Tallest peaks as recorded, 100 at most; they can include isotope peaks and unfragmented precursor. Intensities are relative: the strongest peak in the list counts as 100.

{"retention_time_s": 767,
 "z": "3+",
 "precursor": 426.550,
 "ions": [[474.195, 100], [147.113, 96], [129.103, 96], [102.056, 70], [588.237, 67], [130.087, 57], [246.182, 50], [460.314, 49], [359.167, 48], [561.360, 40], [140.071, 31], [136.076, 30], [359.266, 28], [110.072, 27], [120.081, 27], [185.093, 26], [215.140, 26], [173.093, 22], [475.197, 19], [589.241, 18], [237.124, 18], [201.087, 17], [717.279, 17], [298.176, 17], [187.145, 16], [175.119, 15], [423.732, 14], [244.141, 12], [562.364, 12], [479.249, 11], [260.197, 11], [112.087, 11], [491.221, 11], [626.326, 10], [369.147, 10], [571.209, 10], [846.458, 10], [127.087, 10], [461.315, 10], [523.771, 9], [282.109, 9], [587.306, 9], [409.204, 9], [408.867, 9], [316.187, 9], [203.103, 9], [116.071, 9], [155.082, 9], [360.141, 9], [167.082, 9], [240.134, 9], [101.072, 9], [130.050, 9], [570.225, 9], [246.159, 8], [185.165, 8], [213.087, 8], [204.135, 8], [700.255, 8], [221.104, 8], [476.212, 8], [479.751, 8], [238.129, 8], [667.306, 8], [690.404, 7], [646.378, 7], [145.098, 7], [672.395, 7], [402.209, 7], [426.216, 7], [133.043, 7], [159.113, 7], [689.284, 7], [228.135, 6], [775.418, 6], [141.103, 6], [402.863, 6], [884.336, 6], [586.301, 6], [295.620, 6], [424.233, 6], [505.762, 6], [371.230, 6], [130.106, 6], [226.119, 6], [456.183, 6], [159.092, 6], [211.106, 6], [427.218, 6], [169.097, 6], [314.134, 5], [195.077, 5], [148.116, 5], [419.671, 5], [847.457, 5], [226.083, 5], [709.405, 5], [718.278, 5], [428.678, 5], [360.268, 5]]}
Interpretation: RSDDNETTLVK
Confidence: high
Modified residues: none
Elemental formula: C51H88N16O22
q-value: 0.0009
From protein: Adenylate kinase (LOC116301898, A0A6P8IJK9)
Precursor neutral mass: 1276.628 Da
Residues the ladder does not order: R1-S2
Fragment annotation: imm. E (102.056); imm. R-17 (112.087); y1-18 (129.103); y1-17 (130.087); y1-18 M+1 (130.106); y1 (147.113); y1 M+1 (148.116); b2 (244.141); y2 (246.182); internal-TTL-18 (298.176); internal-TTL (316.187); b3 (359.167); y3 (359.266); y3 M+1 (360.268); b4-18 (456.183); y4 (460.314); y4 M+1 (461.315); b4 (474.195); b4 M+1 (475.197); y5 (561.360); y5 M+1 (562.364); b5-18 (570.225); b5-17 (571.209); b5 (588.237); b5 M+1 (589.241); y6-18 (672.395); a6 (689.284); y6 (690.404); b6-17 (700.255); b6 (717.279); b6 M+1 (718.278)

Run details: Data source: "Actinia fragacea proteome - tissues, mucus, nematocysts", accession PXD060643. Sample origin: Actinia fragacea. Conditions of this sample: extract: SDT buffer protein extract, trypsin digest. Proteins were proteolysed with trypsin. The spectra come from Q Exactive HF, and fragmentation was by HCD.